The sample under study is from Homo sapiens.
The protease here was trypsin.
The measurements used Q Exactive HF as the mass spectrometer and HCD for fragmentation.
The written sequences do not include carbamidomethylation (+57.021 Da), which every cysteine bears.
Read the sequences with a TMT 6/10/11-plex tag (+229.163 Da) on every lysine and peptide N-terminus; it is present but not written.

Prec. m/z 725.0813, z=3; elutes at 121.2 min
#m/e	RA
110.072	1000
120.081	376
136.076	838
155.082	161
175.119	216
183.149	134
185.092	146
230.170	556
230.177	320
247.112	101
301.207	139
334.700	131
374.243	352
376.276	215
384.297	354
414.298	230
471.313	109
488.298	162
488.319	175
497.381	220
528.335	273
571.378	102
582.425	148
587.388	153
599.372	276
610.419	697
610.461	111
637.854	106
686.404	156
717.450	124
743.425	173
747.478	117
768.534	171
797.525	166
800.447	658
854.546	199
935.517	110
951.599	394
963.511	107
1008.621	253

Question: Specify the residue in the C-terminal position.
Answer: Arginine, written R.

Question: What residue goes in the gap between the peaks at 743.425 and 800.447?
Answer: The separation is 57.022, consistent with glycine (G) at residue mass 57.021.

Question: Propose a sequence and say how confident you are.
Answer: ALGGASGGYTTGPGPLVSLLR
Confidence: confident, 99%

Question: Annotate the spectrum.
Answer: imm Y at 136.076, internal GP at 155.082, y(1) at 175.119, whole tag at 230.170, b(1) at 301.207, b(3) at 471.313, y(4) at 488.319, b(4) at 528.335, a(5) at 571.378, y(5) at 587.388, b(5) at 599.372, b(6) at 686.404, b(7) at 743.425, y(7) at 797.525, b(8) at 800.447, y(8) at 854.546, a(9) at 935.517, y(9) at 951.599, b(9) at 963.511, y(10) at 1008.621

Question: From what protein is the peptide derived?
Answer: 2-amino-3-ketobutyrate coenzyme A ligase, mitochondrial (GCAT, O75600), residues 266 to 286.

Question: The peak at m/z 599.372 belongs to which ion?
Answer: m/z 599.372 represents b(5), namely the first 5 residues (ALGGA), charge 1+.